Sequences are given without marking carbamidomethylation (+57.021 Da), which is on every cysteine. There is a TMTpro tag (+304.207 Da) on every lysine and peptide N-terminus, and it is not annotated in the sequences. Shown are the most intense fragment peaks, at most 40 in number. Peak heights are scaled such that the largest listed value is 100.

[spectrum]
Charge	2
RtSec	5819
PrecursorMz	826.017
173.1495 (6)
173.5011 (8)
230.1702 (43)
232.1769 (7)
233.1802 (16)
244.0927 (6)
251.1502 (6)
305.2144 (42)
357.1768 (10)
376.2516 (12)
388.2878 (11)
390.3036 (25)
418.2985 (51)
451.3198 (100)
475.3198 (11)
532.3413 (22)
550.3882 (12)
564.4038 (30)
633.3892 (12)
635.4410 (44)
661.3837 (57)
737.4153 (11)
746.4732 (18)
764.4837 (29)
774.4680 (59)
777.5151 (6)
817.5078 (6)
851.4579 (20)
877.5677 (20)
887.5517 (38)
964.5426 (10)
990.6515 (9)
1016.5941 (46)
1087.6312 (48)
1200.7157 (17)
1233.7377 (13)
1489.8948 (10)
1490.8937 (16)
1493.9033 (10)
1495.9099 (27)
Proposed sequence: LNELLEAIK
Probability: 0.99
Modified residues: only the fixed ones | Calculated monoisotopic mass: 1650.0213 Da | Share of listed intensity explained: 74% | Cleavages seen: 8 of 8 | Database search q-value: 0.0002 | Order not fixed by the main ion series: none
Interpreted peaks: 451.3198 y1, 564.4038 y2, 635.4410 y3, 764.4837 y4, 877.5677 y5, 990.6515 y6, 1233.7377 y8, 418.2985 b1, 532.3413 b2, 661.3837 b3, 774.4680 b4, 887.5517 b5, 1016.5941 b6, 1087.6312 b7, 1200.7157 b8, 746.4732 y4-18, 390.3036 a1, 633.3892 a3, 817.5078 prec-17^2+, 244.0927 int. NE, 357.1768 int. NEL, 305.2144 intact tag

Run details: Source species: Rattus norvegicus. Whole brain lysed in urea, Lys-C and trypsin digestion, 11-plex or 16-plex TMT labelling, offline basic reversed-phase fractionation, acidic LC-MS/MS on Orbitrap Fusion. Conditions of this sample: material: whole brain. Digestion enzyme: trypsin. The instrument was Orbitrap Fusion, and the fragmentation method was HCD.